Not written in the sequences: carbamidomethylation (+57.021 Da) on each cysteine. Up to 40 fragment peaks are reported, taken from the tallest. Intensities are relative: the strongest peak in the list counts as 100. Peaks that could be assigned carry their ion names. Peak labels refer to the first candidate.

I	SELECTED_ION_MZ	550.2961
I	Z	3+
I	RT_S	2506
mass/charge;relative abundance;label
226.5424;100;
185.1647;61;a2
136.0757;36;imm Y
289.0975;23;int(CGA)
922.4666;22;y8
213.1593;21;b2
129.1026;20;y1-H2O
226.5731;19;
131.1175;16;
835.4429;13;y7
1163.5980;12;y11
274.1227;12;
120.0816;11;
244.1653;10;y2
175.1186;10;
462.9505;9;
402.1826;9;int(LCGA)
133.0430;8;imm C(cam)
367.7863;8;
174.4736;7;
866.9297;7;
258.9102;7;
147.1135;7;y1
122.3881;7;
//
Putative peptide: IVLCGAISEYNGKPK
Confidence in the match: 0.90
PTMs: only the fixed ones
Elemental formula: C73H121N19O22S
Theoretical neutral mass: 1647.8654 Da
Error: +0.6 ppm
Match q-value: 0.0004
Stretches of unproven order: I1-V2, L3-C4, G5-I7, E9-K13

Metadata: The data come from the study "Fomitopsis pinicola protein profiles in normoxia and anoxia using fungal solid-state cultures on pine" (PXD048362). Sample organism: Fomitopsis pinicola. The sample was digested using trypsin. MS used: Orbitrap Exploris 480.